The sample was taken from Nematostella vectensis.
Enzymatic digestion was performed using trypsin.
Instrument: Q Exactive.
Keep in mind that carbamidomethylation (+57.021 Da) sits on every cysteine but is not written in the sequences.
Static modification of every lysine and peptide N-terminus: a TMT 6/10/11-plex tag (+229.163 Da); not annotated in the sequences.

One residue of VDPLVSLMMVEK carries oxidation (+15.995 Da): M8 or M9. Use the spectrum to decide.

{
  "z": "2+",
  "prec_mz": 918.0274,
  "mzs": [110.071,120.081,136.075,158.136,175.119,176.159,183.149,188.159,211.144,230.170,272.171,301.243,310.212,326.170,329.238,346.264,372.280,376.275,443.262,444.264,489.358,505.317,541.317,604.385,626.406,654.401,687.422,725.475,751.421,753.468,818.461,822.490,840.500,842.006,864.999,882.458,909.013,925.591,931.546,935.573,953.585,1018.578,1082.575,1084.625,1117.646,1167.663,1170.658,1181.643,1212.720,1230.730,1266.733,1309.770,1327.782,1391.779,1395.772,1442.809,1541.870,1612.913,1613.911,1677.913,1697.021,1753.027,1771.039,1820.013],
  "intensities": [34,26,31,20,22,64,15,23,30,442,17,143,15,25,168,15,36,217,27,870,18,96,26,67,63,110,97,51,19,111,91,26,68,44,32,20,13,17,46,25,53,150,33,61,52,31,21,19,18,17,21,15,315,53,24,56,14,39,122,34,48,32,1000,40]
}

Ion(s) y4 at 751.421 and b8 at 1084.625: match for M9, no match for M8. Result: site M9, VDPLVSLMM[Oxidation]VEK.

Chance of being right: 99%
Ions assigned: 444.264 -> b2, 230.170 -> tag ion, 1327.782 -> y10-CH4SO, 376.275 -> y1, 329.238 -> b1, 1018.578 -> y7-CH4SO, 301.243 -> a1, 753.468 -> b5, 654.401 -> b4, 687.422 -> y4-CH4SO, 505.317 -> y2, 818.461 -> y5-CH4SO, 840.500 -> b6, 604.385 -> y3, 626.406 -> a4, 1084.625 -> b8, 1442.809 -> y11-CH4SO, 953.585 -> b7, 1391.779 -> y10, 1117.646 -> y8-CH4SO, 725.475 -> a5, 931.546 -> y6-CH4SO, 1082.575 -> y7, 1167.663 -> b9-CH4SO, 541.317 -> b3, 822.490 -> b6-H2O, 326.170 -> DPL internal, 935.573 -> b7-H2O, 1395.772 -> b11-CH4SO, 1266.733 -> b10-CH4SO, 882.458 -> y5, 751.421 -> y4, 1181.643 -> y8, 925.591 -> a7, 1230.730 -> y9-CH4SO, 310.212 -> PLV internal, 909.013 -> prec-H2O++